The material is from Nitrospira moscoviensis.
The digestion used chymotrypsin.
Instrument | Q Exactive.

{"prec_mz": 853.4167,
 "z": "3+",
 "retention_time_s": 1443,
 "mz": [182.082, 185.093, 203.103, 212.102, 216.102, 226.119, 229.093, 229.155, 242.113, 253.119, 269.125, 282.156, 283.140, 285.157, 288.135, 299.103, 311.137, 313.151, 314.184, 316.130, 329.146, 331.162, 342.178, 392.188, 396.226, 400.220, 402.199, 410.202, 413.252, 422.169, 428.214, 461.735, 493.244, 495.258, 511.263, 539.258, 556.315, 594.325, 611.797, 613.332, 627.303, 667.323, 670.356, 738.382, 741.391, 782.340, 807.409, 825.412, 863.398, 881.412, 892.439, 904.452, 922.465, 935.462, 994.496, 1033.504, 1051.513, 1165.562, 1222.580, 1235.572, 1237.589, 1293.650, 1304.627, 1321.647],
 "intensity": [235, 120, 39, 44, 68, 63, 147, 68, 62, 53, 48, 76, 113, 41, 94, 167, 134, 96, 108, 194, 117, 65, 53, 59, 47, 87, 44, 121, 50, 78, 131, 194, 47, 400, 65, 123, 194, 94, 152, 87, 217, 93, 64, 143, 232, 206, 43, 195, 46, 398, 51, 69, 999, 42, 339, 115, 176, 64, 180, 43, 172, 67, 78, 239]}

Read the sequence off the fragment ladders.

A precursor at m/z 853.4167 with charge 3+ means a neutral mass of 2557.228 Da.

Here is the y series, read from the C-terminus and starting from water plus a proton (19.018):
y1 182.082: +163.064 = Y
y2 253.119: +71.037 = A
y? 495.258: +242.139 = a gap that could be E + L/I, or K + N
y? 594.325: +99.067 = V
y? 738.382: +144.057 = a gap that could be G + S
y? 825.412: +87.030 = S
y? 922.465: +97.053 = P
y? 1237.589: +315.124 = a gap that could be E + W
Remaining mass between the last y ion and MH+: 1320.65 = a gap, not read here

b series, read from the N-terminus, starting from a proton (1.007):
b2 203.103: +202.096 = a gap that could be A + M, or C + V, or T + T
b3 331.162: +128.059 = Q
b4 402.199: +71.037 = A
b5 539.258: +137.059 = H
b6 667.323: +128.065 = Q
b7 782.340: +115.017 = D
b8 881.412: +99.072 = V
b9 994.496: +113.084 = L/I
b10 1051.513: +57.017 = G
b11 1165.562: +114.049 = N
b12 1222.580: +57.018 = G
b13 1321.647: +99.067 = V

Combined: <202.096>QAHQDVLGNGV<315.124>PS<144.057>V<242.139>AY. These steps give only the mass of each gap. L stands for leucine or isoleucine, which have the same mass.

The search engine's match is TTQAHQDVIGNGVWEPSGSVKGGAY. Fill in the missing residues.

202.096 Da is TT, whose residues add up to 202.095.
315.124 Da is WE, whose residues add up to 315.122.
144.057 Da is GS, whose residues add up to 144.053.
242.139 Da is KGG, whose residues add up to 242.138.
The peptide's calculated mass is 2557.220 Da.

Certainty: very strong
Explained peaks: 182.082 y1; 253.119 y2; 495.258 y5; 594.325 y6; 738.382 y8; 825.412 y9; 922.465 y10; 461.735 y10 2+; 1237.589 y12; 203.103 b2; 331.162 b3; 402.199 b4; 539.258 b5; 667.323 b6; 782.340 b7; 881.412 b8; 994.496 b9; 1051.513 b10; 1165.562 b11; 1222.580 b12; 611.797 b12 2+; 1321.647 b13; 807.409 y9-H2O; 904.452 y10-H2O; 185.093 b2-H2O; 313.151 b3-H2O; 863.398 b8-H2O; 1033.504 b10-H2O; 1304.627 b13-NH3; 511.263 a5; 1293.650 a13; 229.093 internal-GNG; 242.113 internal-PSG; 285.157 internal-IGN; 288.135 internal-WE-CO; 314.184 internal-KGGA; 316.130 internal-WE; 329.146 internal-PSGS; 342.178 internal-IGNG; 428.214 internal-PSGSV